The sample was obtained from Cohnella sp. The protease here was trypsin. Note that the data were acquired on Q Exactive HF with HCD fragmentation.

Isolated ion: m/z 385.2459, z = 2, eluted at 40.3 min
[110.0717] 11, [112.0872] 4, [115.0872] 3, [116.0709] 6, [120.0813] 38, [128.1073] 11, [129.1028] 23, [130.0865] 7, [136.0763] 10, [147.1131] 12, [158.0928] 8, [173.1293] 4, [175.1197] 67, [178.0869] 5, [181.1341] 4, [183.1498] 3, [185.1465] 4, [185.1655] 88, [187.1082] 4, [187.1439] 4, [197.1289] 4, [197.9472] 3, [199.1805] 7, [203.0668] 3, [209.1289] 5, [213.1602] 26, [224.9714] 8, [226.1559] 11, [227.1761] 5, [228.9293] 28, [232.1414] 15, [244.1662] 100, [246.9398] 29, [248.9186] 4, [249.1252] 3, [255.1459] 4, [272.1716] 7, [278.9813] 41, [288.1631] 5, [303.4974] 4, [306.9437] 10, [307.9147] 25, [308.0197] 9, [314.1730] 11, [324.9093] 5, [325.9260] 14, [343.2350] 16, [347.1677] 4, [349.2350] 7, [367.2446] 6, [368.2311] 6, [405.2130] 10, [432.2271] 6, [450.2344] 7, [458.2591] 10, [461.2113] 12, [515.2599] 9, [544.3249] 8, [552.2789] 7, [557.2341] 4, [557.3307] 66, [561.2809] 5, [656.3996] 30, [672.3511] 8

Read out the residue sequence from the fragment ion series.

The precursor sits at m/z 385.2459 with charge 2+, so the neutral mass is 768.477 Da.

y-ion series, C-terminus onward, starting at 19.018 (water plus a proton):
y1 147.1131: +128.0953 = K
y2 244.1662: +97.0531 = P
y3 343.2350: +99.0688 = V
y4 458.2591: +115.0241 = D
y5 557.3307: +99.0716 = V
y6 656.3996: +99.0689 = V
From the final y ion to the full peptide (MH+): 113.08 = L/I

The peptide matched here is IVVDVPK; its mass is calculated as 768.475 Da. The masses do not tell L from I, so that choice is not read from the ladders.

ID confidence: confident, 99%
Peak identities:
y1-H2O: 129.1028
y1-NH3: 130.0865
y1: 147.1131
a2: 185.1655
b2: 213.1602
y2-H2O: 226.1559
y2: 244.1662
internal VVD: 314.1730
y3: 343.2350
y4: 458.2591
y5: 557.3307
y6: 656.3996